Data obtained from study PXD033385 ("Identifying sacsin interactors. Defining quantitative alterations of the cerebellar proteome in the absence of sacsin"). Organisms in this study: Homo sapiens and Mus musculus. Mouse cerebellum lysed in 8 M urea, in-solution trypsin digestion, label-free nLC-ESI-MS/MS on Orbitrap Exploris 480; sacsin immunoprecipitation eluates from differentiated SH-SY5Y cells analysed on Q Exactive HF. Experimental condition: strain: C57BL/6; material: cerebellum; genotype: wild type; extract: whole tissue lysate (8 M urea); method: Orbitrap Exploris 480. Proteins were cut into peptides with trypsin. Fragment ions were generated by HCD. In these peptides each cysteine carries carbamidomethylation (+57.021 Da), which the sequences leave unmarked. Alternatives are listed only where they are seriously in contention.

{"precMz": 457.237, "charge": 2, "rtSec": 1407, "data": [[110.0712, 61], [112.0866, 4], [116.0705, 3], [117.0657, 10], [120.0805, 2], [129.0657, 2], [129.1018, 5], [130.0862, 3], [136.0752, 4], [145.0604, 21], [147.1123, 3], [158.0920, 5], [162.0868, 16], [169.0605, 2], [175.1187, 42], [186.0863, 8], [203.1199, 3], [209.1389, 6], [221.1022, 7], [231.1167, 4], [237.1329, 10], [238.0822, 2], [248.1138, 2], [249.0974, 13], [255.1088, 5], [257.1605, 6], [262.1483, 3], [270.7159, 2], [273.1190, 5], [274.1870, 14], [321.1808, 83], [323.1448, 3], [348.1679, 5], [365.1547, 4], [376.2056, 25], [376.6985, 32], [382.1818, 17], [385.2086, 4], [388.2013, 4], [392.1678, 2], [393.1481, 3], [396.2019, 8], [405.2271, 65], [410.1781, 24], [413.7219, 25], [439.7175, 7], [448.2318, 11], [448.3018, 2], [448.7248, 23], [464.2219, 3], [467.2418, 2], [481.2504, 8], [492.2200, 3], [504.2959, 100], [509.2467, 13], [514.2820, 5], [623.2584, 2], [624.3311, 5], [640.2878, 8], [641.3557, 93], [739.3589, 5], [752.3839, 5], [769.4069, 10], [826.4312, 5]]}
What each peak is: 175.1187: y1 | 274.1870: y2 | 405.2271: y3 | 504.2959: y4 | 641.3557: y5 | 321.1808: y5^2 | 769.4069: y6 | 385.2086: y6^2 | 826.4312: y7 | 413.7219: y7^2 | 145.0604: b2 | 273.1190: b3 | 410.1781: b4 | 509.2467: b5 | 640.2878: b6 | 739.3589: b7 | 158.0920: y1-17 | 257.1605: y2-17 | 388.2013: y3-17 | 624.3311: y5-17 | 752.3839: y6-17 | 376.6985: y6-17^2 | 255.1088: b3-18 | 392.1678: b4-18 | 393.1481: b4-17 | 492.2200: b5-17 | 623.2584: b6-17 | 117.0657: a2 | 382.1818: a4 | 481.2504: a5 | 448.2318: precursor-18^2 | 448.7248: precursor-17^2 | 186.0863: int(GQ) | 203.1199: int(VM-28) | 209.1389: int(HV-28) | 231.1167: int(VM) | 237.1329: int(HV) | 323.1448: int(GQH) | 467.2418: int(HVMV) | 110.0712: immonium H | 112.0866: immonium R-17
Leading candidate: SGQHVMVR
Reliability: 0.99
Elemental formula: C37H64N14O11S; Monoisotopic mass: 912.4600 Da; Intensity explained: 85%; Bond coverage: 7 of 7; Taxon: Mus musculus; Cleavage: one end was not made by the enzyme; Order not fixed by the main ion series: none